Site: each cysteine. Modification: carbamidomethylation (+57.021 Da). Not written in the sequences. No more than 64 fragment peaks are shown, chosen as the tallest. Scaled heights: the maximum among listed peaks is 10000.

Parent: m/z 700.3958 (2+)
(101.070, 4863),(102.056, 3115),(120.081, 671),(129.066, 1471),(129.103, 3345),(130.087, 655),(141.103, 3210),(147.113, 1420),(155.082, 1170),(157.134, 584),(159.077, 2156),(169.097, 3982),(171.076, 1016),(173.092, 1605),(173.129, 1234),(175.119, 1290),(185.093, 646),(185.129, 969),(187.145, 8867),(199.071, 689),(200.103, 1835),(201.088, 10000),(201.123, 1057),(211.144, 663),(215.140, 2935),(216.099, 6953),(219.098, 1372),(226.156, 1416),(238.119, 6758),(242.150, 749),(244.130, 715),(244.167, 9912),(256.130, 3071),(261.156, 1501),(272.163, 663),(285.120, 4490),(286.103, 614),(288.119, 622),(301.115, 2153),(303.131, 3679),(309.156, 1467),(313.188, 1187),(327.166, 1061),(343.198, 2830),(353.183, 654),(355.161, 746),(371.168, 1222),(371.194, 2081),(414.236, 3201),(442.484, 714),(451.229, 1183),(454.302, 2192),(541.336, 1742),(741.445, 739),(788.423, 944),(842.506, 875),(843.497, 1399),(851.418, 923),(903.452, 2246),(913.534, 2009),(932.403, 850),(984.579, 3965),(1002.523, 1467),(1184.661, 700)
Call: TNSLAATSISPIPK 0.99
PTMs: none | Elemental formula: C61H106N16O21 | Share of listed intensity explained: 35% | Precursor neutral mass: 1398.777 Da
Peak assignments:
147.113: y1
244.167: y2
454.302: y4
541.336: y5
741.445: y7
842.506: y8
913.534: y9
984.579: y10
216.099: b2
303.131: b3
129.103: y1-H2O
130.087: y1-NH3
226.156: y2-H2O
199.071: b2-NH3
285.120: b3-H2O
286.103: b3-NH3
244.130: internal-AAT
272.163: internal-SLA
343.198: internal-SLAA

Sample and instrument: Conditions of this sample: organism: Treponema sp. T19; material: cell pellet. The digesting enzyme was trypsin. Instrument for these spectra: Q Exactive.